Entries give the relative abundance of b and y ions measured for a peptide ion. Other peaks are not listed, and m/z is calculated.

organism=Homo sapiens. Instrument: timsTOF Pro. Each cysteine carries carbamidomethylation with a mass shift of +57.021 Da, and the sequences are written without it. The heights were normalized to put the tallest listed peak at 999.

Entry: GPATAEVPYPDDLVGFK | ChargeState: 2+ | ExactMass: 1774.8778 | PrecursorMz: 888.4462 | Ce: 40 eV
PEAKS
[450.271,999] = y4
[527.246,948] = b6
[626.314,560] = b7
[723.367,489] = b8
[890.462,714] = y8
[1053.525,693] = y9
[1150.578,632] = y10
[1449.726,357] = y13

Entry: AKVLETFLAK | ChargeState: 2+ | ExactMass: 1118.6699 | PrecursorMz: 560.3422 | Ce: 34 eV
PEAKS
[299.208,813] = b3
[331.234,842] = y3
[478.302,999] = y4
[642.382,333] = b6
[708.393,872] = y6
[789.451,343] = b7
[821.477,372] = y7
[920.545,979] = y8
[973.572,656] = b9

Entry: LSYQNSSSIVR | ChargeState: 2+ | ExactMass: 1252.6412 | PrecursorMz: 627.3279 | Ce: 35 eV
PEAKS
[474.303,411] = y4
[492.245,680] = b4
[561.336,747] = y5
[648.367,680] = y6
[762.410,982] = y7
[780.352,512] = b7
[890.469,999] = y8
[1053.532,176] = y9
[1140.564,168] = y10

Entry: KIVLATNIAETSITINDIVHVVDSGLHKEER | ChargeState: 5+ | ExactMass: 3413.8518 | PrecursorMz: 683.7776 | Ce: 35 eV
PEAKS
[427.279,384] = b8(2+)
[433.204,466] = y3
[454.339,297] = b4
[561.299,225] = y4
[585.299,461] = y10(2+)
[634.833,384] = y11(2+)
[703.363,113] = y12(2+)
[740.466,743] = b7
[752.897,533] = y13(2+)
[811.442,343] = y6
[853.551,410] = b8
[923.974,999] = y16(2+)
[924.588,374] = b9
[955.496,261] = y8
[980.516,430] = y17(2+)
[1031.040,625] = y18(2+)
[1053.630,220] = b10
[1070.522,220] = y9
[1087.582,353] = y19(2+)
[1169.591,266] = y10
[1268.659,236] = y11
[1405.718,246] = y12
[1617.871,46] = y14

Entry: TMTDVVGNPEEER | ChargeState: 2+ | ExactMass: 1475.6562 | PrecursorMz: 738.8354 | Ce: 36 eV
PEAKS
[233.095,164] = b2
[304.162,414] = y2
[433.204,228] = y3
[449.170,749] = b4
[548.238,421] = b5
[647.307,571] = b6
[659.299,514] = y5
[773.342,335] = y6
[818.371,335] = b8
[830.364,999] = y7
[929.432,521] = y8
[1028.501,642] = y9
[1143.528,428] = y10
[1244.575,300] = y11

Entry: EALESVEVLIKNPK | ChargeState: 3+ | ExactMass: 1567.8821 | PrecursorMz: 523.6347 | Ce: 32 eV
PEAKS
[356.739,993] = y6(2+)
[358.208,621] = y3
[443.214,529] = b4
[486.303,308] = y4
[530.246,256] = b5
[599.388,511] = y5
[628.366,598] = y11(2+)
[712.472,401] = y6
[811.540,999] = y7
[940.583,325] = y8
[1126.683,546] = y10

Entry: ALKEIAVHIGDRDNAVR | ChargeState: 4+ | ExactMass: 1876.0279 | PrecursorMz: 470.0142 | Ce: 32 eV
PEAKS
[274.187,983] = y2
[451.726,747] = y8(2+)
[459.267,535] = y4
[508.268,999] = y9(2+)
[574.294,354] = y5
[576.797,873] = y10(2+)
[626.387,346] = b6
[661.850,897] = y12(2+)
[709.891,346] = b13(2+)
[730.395,653] = y6
[782.913,873] = y14(2+)
[1032.620,370] = b10

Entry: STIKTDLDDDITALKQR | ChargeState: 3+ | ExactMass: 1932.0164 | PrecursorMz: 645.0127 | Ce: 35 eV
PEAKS
[431.272,369] = y3
[544.357,524] = y4
[552.756,609] = b10(2+)
[587.807,574] = y10(2+)
[615.394,404] = y5
[646.341,999] = b6
[659.822,524] = b12(2+)
[716.441,503] = y6
[752.386,645] = y13(2+)
[759.425,581] = b7
[816.434,510] = y14(2+)
[874.452,531] = b8
[944.552,524] = y8
[1059.579,64] = y9
[1104.505,418] = b10
[1174.606,326] = y10

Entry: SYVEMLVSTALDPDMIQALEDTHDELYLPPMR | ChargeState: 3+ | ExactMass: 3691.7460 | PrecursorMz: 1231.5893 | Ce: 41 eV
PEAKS
[479.214,408] = b4
[723.338,549] = b6
[776.412,711] = y6
[822.407,830] = b7
[1081.523,999] = b10
[1192.567,471] = y20(2+)
[1194.608,464] = b11
[1342.141,464] = y23(2+)

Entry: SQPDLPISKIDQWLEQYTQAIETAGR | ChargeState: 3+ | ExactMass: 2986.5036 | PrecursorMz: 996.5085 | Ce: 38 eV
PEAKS
[216.098,120] = b2
[428.178,295] = b4
[533.268,572] = y5
[541.262,349] = b5
[555.283,602] = y10(2+)
[619.312,795] = y11(2+)
[638.314,397] = b6
[646.352,427] = y6
[661.851,349] = b12(2+)
[683.833,777] = y12(2+)
[717.389,175] = y7
[751.398,656] = b7
[754.891,355] = b13(2+)
[811.433,999] = b14(2+)
[833.415,60] = y14(2+)
[845.448,457] = y8
[875.954,800] = b15(2+)
[939.983,505] = b16(2+)
[946.495,710] = y9
[1021.515,584] = b17(2+)
[1072.039,463] = b18(2+)
[1109.559,156] = y10
[1136.068,367] = b19(2+)
[1171.587,451] = b20(2+)
[1175.605,271] = y20(2+)
[1224.132,572] = y21(2+)
[1228.129,656] = b21(2+)
[1237.617,265] = y11
[1292.650,313] = b22(2+)
[1343.174,397] = b23(2+)
[1366.660,403] = y12
[1378.693,584] = b24(2+)
[1386.714,445] = y24(2+)
[1479.744,295] = y13

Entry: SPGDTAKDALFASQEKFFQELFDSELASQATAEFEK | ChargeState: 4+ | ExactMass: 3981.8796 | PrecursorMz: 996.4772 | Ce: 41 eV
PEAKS
[597.804,629] = y11(2+)
[662.325,583] = y12(2+)
[724.351,601] = y6
[795.388,583] = y7
[1010.479,721] = y9
[1035.002,999] = b19(2+)
[1081.516,268] = y10
[1099.524,833] = b20(2+)
[1156.066,703] = b21(2+)

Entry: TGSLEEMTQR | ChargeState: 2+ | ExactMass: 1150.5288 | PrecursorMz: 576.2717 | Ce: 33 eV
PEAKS
[246.108,920] = b3
[359.193,430] = b4
[404.225,701] = y3
[535.266,683] = y4
[664.308,193] = y5
[748.318,605] = b7
[793.351,929] = y6
[906.435,552] = y7
[993.467,543] = y8
[1050.488,999] = y9

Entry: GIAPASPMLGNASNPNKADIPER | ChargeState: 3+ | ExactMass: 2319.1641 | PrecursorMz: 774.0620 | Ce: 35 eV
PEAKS
[401.214,527] = y3
[410.240,457] = b5
[497.272,465] = b6
[514.298,658] = y4
[520.280,674] = y9(2+)
[620.818,519] = y11(2+)
[629.325,410] = y5
[700.362,325] = y6
[713.358,736] = y13(2+)
[741.868,325] = y14(2+)
[798.410,333] = y15(2+)
[828.457,178] = y7
[838.449,527] = b9
[863.931,589] = y16(2+)
[912.457,999] = y17(2+)
[955.973,829] = y18(2+)
[991.492,643] = y19(2+)
[1039.553,333] = y9
[1040.018,728] = y20(2+)
[1075.537,651] = y21(2+)
[1240.628,395] = y11

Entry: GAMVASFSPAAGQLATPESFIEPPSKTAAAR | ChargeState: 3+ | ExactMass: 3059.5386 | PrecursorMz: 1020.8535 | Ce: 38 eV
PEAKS
[359.175,714] = b4
[430.212,318] = b5
[517.244,626] = b6
[664.312,889] = b7
[751.344,768] = b8
[851.444,999] = y16(2+)
[886.963,867] = y17(2+)
[898.510,878] = y9
[1036.045,856] = y20(2+)
[1155.608,801] = y23(2+)
[1199.124,889] = y24(2+)
[1272.658,538] = y25(2+)